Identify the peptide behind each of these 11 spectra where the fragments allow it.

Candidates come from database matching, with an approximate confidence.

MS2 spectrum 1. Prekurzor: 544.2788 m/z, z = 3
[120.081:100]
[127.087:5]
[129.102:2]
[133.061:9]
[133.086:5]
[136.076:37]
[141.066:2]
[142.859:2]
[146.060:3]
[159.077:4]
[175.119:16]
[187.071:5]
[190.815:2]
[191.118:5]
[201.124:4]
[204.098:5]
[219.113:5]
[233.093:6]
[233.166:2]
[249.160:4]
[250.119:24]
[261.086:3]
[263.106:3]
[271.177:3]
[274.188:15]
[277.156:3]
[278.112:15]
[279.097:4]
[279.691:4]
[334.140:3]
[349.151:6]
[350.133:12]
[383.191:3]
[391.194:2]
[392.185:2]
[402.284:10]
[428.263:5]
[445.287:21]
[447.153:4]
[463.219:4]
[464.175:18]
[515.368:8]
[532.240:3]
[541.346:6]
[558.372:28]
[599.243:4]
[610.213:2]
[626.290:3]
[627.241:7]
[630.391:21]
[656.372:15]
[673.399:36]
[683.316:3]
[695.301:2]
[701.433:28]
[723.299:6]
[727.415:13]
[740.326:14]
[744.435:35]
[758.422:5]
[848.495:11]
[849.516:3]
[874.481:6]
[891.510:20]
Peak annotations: {"175.119": "y1+", "274.188": "y2+", "445.287": "y3+", "558.372": "y4+", "279.691": "y4++", "673.399": "y5+", "744.435": "y6+", "891.510": "y7+", "278.112": "b2+", "349.151": "b3+", "464.175": "b4+", "627.241": "b5+", "740.326": "b6+", "428.263": "y3-NH3+", "541.346": "y4-NH3+", "271.177": "y4-NH3++", "656.372": "y5-NH3+", "727.415": "y6-NH3+", "874.481": "y7-NH3+", "261.086": "b2-NH3+", "447.153": "b4-NH3+", "610.213": "b5-NH3+", "723.299": "b6-NH3+", "250.119": "a2+", "599.243": "a5+", "159.077": "internal AD-CO", "187.071": "internal AD", "191.118": "internal FA-CO", "219.113": "internal FA", "249.160": "internal YL-CO", "277.156": "internal YL", "279.097": "internal DY", "334.140": "internal FAD", "350.133": "internal YAD", "392.185": "internal DYL", "463.219": "internal ADYL", "120.081": "imm(F)", "136.076": "imm(Y)"}
Possible sequences:
1. NYADYLFADLK(carb)VR, probability 90%
Modifications: carbamylation on K11 | Precursor error: -0.3 ppm | Matched intensity: 77% | Bonds covered: 11 of 12 | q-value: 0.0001 | Protein's organism: Pseudomonas aeruginosa

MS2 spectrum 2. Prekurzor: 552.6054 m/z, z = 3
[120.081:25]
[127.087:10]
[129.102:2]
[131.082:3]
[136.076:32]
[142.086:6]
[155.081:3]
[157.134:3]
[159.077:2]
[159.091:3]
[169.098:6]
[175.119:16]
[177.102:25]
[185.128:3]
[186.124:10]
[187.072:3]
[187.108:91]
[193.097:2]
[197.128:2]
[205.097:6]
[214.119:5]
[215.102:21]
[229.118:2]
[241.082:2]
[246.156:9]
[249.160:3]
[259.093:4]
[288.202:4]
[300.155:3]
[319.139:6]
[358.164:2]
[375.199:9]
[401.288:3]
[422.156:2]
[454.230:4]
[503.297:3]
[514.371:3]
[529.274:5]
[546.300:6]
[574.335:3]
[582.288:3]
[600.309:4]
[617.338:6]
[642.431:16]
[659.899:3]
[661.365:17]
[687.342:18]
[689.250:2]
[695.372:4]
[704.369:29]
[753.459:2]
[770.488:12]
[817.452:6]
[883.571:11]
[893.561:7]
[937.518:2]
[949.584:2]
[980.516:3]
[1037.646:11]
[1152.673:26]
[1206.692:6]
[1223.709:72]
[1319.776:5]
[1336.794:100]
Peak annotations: {"175.119": "y1+", "246.156": "y2+", "375.199": "y3+", "546.300": "y4+", "617.338": "y5+", "704.369": "y6+", "817.452": "y7+", "980.516": "y8+", "205.097": "b2+", "319.139": "b3+", "529.274": "y4-NH3+", "600.309": "y5-NH3+", "687.342": "y6-NH3+", "177.102": "a2+", "358.164": "internal VEE", "422.156": "internal EEY", "120.081": "imm(F)", "136.076": "imm(Y)"}
Possible sequences:
1. GFNVEEYLSAK(carb)EAR, probability 90%
Modifications: carbamylation on K11 | Precursor error: -0.4 ppm | Matched intensity: 29% | Bonds covered: 10 of 13 | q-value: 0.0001

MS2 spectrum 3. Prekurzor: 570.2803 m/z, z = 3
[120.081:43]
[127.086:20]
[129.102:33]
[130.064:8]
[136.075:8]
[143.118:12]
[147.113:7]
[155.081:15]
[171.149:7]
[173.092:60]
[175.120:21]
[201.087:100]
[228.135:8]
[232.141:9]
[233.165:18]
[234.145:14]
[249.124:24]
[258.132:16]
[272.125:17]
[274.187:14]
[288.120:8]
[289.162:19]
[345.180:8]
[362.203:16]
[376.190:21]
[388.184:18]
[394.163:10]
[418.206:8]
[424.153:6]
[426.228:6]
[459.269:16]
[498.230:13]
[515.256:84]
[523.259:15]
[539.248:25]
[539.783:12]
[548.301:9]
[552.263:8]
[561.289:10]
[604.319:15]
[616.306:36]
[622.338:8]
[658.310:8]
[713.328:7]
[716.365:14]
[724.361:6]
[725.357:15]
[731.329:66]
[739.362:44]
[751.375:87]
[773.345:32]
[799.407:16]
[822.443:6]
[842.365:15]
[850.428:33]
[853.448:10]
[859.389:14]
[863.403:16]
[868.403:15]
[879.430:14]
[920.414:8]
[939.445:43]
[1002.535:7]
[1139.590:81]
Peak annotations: {"175.120": "y1+", "289.162": "y2+", "418.206": "y3+", "515.256": "y4+", "258.132": "y4++", "616.306": "y5+", "731.329": "y6+", "859.389": "y7+", "228.135": "b2+", "523.259": "b4+", "622.338": "b5+", "751.375": "b6+", "376.190": "b6++", "850.428": "b7+", "498.230": "y4-NH3+", "249.124": "y4-H2O++", "713.328": "y6-H2O+", "842.365": "y7-NH3+", "604.319": "b5-H2O+", "822.443": "a7+"}
Possible sequences:
1. INH(cam)TVEVQDTPENR, probability 70%
2. anything else, probability 30%

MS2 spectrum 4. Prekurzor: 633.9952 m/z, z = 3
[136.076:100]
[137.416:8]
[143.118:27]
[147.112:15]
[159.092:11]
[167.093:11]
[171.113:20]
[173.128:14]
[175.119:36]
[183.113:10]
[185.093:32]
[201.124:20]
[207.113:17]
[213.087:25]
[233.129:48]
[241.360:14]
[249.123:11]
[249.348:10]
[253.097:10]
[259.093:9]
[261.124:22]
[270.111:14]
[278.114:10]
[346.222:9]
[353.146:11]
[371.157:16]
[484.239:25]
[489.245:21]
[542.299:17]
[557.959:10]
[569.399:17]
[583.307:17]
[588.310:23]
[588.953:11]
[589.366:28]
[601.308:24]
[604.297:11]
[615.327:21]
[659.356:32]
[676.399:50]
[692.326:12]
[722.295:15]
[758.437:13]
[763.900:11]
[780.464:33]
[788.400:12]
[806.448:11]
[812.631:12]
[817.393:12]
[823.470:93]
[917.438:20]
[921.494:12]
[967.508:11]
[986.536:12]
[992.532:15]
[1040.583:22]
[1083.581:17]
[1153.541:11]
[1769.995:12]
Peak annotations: {"147.112": "y1+", "589.366": "y5+", "676.399": "y6+", "823.470": "y7+", "986.536": "y8+", "1083.581": "y9+", "542.299": "y9++", "601.308": "b6+", "817.393": "b8+", "806.448": "y7-NH3+", "213.087": "b2-H2O+", "371.157": "b4-H2O+", "484.239": "b5-H2O+", "583.307": "b6-H2O+", "136.076": "imm(Y)"}
Possible sequences:
1. ETTGLVTDPYFSGTK(carb)LK, probability 40%
2. anything else, probability 60%

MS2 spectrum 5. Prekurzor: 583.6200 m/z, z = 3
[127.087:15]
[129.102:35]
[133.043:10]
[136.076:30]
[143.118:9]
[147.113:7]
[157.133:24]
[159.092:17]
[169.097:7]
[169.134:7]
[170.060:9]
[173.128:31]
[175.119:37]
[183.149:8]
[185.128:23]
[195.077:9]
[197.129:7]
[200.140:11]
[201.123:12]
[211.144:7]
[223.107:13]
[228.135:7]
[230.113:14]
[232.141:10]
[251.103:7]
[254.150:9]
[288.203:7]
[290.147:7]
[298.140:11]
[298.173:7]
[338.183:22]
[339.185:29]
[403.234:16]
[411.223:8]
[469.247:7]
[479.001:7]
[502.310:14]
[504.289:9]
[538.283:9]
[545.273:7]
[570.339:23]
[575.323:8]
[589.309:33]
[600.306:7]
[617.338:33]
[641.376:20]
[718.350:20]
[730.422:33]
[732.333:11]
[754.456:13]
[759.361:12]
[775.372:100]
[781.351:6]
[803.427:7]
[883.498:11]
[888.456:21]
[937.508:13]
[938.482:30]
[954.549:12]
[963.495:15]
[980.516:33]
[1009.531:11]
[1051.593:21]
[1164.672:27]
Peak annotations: {"175.119": "y1+", "232.141": "y2+", "504.289": "y4+", "538.283": "y9++", "201.123": "b2+", "759.361": "b14++", "298.140": "b3-H2O+", "173.128": "a2+"}
Possible sequences:
1. SIDTAGEPVDM(ox)ITK(carb)GR, probability 40%
2. anything else, probability 60%

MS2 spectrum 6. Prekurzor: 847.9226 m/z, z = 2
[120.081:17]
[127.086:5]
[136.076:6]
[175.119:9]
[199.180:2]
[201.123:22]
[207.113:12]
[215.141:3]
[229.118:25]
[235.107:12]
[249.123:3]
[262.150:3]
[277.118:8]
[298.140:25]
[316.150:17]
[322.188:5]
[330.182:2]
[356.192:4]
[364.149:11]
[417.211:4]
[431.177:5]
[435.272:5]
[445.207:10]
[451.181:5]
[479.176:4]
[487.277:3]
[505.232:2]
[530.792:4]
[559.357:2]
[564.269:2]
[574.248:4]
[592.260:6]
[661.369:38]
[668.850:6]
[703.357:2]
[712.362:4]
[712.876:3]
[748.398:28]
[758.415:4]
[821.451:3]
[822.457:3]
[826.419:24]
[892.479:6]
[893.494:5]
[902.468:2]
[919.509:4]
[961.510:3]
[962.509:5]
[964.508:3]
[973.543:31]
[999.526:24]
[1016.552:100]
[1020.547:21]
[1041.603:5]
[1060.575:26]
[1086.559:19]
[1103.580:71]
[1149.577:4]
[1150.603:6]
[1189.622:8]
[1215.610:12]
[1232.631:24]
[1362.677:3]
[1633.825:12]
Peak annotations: {"175.119": "y1+", "322.188": "y2+", "435.272": "y3+", "661.369": "y5+", "748.398": "y6+", "1016.552": "y8+", "1103.580": "y9+", "1232.631": "y10+", "229.118": "b2+", "316.150": "b3+", "592.260": "b5+", "902.468": "y7-NH3+", "999.526": "y8-NH3+", "1086.559": "y9-NH3+", "1215.610": "y10-NH3+", "1362.677": "y11-NH3+", "298.140": "b3-H2O+", "445.207": "b4-H2O+", "574.248": "b5-H2O+", "201.123": "a2+", "564.269": "a5+", "207.113": "internal SF-CO", "235.107": "internal SF", "249.123": "internal FE-CO", "277.118": "internal FE", "356.192": "internal SPK(carb)", "364.149": "internal SFE", "451.181": "internal SFES", "120.081": "imm(F)"}
Possible sequences:
1. DLSFESPK(carb)SPEIFR, probability 90%
Modifications: carbamylation on K8 | Precursor error: -0.3 ppm | Matched intensity: 69% | Bonds covered: 10 of 13 | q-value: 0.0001 | Protein's organism: Pseudomonas aeruginosa

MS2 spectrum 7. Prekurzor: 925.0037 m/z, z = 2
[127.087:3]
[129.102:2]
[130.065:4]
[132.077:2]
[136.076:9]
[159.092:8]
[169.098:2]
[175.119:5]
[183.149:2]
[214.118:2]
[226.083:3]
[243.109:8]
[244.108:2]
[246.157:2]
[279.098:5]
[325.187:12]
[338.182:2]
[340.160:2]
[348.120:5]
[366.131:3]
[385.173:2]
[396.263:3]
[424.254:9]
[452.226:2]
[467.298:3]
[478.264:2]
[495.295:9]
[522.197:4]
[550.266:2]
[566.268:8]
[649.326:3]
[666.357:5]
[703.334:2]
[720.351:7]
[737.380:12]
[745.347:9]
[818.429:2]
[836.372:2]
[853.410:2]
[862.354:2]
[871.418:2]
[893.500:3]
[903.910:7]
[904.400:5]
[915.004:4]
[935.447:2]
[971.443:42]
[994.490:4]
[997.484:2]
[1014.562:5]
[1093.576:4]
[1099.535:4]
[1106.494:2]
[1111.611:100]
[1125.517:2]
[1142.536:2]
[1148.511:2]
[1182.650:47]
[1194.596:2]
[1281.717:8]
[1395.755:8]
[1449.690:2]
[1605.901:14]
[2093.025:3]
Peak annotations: {"175.119": "y1+", "818.429": "y7+", "1014.562": "y9+", "1111.611": "y10+", "1182.650": "y11+", "1281.717": "y12+", "1395.755": "y13+", "1605.901": "y15+", "243.109": "b2+", "340.160": "b3+", "666.357": "b6+", "226.083": "b2-NH3+", "550.266": "b5-NH3+", "649.326": "b6-NH3+", "169.098": "internal AP", "214.118": "internal NV", "325.187": "internal PLN", "424.254": "internal PLNV", "495.295": "internal PLNVA"}
Possible sequences:
1. NQPLNVAPPVSSELNLR selected as M+1, probability 99%
Modifications: none | Matched intensity: 55% | Bonds covered: 9 of 16 | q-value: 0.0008 | Protein's organism: Pseudomonas aeruginosa

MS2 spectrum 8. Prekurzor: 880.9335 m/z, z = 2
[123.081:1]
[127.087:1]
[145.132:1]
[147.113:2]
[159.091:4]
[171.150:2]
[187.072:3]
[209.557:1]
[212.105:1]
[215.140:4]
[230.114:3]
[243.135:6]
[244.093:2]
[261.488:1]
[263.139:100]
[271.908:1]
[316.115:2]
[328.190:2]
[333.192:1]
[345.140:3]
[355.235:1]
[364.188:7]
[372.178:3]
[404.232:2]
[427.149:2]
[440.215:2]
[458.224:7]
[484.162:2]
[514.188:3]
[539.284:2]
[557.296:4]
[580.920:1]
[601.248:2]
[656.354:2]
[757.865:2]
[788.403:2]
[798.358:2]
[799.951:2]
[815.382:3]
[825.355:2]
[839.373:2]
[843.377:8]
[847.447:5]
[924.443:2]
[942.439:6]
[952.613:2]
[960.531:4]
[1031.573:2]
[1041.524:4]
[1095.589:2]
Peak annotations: {"263.139": "y2+", "364.188": "y3+", "243.135": "b2+", "372.178": "b3+", "843.377": "b8+", "942.439": "b9+", "1041.524": "b10+", "924.443": "b9-H2O+", "215.140": "a2+", "815.382": "a8+", "187.072": "internal EG", "212.105": "internal QT-H2O", "230.114": "internal QT", "244.093": "internal DQ", "316.115": "internal EEG", "328.190": "internal VLD", "345.140": "internal DQT", "355.235": "internal GVVV", "458.224": "internal LDQT"}
Possible sequences:
1. LEEGEEGVVVLDQTPF, probability 90%
Modifications: none | Precursor error: +0.5 ppm | Matched intensity: 73% | Bonds covered: 7 of 15 | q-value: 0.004 | Protein's organism: Pseudomonas aeruginosa | Termini: one end was not made by the enzyme

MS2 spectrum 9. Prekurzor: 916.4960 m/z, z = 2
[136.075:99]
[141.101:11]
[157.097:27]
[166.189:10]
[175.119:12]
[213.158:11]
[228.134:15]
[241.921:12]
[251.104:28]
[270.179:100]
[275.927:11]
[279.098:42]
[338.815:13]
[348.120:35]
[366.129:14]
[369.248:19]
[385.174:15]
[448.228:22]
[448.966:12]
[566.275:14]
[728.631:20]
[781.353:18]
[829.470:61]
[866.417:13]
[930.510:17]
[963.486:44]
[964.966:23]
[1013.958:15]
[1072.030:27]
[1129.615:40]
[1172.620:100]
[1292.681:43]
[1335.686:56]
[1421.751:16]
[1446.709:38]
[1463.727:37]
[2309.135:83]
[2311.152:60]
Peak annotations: {"175.119": "y1+", "448.228": "y3+", "829.470": "y6+", "930.510": "y7+", "1172.620": "y10+", "1335.686": "y11+", "1463.727": "y12+", "157.097": "b2+", "270.179": "b3+", "369.248": "b4+", "1446.709": "y12-NH3+", "213.158": "internal VI", "228.134": "internal VQ", "136.075": "imm(Y)"}
Possible sequences:
1. GVIVQYGGQTPLK(carb)LC(cam)R, probability 90%
Modifications: carbamylation on K13 and carbamidomethylation on C15 | Precursor error: +0.0 ppm | Matched intensity: 50% | Bonds covered: 9 of 15 | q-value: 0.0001 | Protein's organism: Pseudomonas aeruginosa

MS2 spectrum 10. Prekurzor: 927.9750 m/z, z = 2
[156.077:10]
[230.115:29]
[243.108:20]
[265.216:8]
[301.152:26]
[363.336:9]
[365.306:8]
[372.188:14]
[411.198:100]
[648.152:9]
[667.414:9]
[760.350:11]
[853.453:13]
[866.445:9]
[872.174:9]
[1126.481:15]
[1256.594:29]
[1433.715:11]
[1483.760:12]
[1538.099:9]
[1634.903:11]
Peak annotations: {"156.077": "y1+", "243.108": "y2+", "411.198": "y4+", "1256.594": "y11+", "230.115": "b2+", "301.152": "b3+", "372.188": "b4+", "1126.481": "y10-NH3+"}
Possible sequences:
1. TQAALLLQQM(ox)ETVPASH selected as M+1, probability 90%
Modifications: oxidation on M10 | Matched intensity: 65% | Bonds covered: 7 of 16 | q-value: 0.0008 | Protein's organism: Pseudomonas aeruginosa

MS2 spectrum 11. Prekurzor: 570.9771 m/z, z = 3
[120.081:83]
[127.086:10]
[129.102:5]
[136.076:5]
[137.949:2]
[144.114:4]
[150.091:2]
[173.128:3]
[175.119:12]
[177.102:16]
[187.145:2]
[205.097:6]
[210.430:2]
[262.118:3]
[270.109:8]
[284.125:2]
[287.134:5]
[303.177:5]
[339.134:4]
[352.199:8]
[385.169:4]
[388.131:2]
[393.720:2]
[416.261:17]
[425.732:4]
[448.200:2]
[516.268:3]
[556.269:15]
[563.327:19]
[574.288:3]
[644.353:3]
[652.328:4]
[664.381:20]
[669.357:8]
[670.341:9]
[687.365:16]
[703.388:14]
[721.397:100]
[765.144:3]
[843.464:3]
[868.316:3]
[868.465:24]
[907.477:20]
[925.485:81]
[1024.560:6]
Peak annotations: {"175.119": "y1+", "303.177": "y2+", "416.261": "y3+", "563.327": "y4+", "664.381": "y5+", "721.397": "y6+", "868.465": "y7+", "925.485": "y8+", "1024.560": "y9+", "287.134": "b2+", "574.288": "b5+", "687.365": "b6+", "393.720": "b7++", "843.464": "b8+", "703.388": "y6-H2O+", "352.199": "y6-H2O++", "425.732": "y7-H2O++", "907.477": "y8-H2O+", "270.109": "b2-NH3+", "556.269": "b5-H2O+", "669.357": "b6-H2O+", "670.341": "b6-NH3+", "144.114": "a1+", "177.102": "internal GF-CO", "205.097": "internal GF", "262.118": "internal GFG", "120.081": "imm(F)"}
Possible sequences:
1. K(carb)DSVTLVGFGTFLQR, probability 50%
2. (carb)-KDSVTLVGFGTFLQR, probability 40%
3. anything else, probability 10%
The doubt is over which residue is modified.
Protein's organism: Pseudomonas aeruginosa

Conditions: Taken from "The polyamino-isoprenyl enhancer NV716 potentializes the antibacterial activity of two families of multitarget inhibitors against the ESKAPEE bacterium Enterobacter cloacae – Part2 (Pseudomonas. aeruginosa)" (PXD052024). Taxon: Pseudomonas aeruginosa BWHPSA046. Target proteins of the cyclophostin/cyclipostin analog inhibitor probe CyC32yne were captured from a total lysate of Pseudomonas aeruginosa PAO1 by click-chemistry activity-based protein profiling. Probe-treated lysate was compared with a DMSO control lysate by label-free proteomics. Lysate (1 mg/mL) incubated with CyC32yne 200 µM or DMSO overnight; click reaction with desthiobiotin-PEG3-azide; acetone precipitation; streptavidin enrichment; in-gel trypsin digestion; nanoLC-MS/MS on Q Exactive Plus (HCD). Digestion protease: trypsin. The experiment used Q Exactive Plus as its mass spectrometer. Peaks come from MaxQuant's processed lists, in which most multiply charged fragments are given as 1+.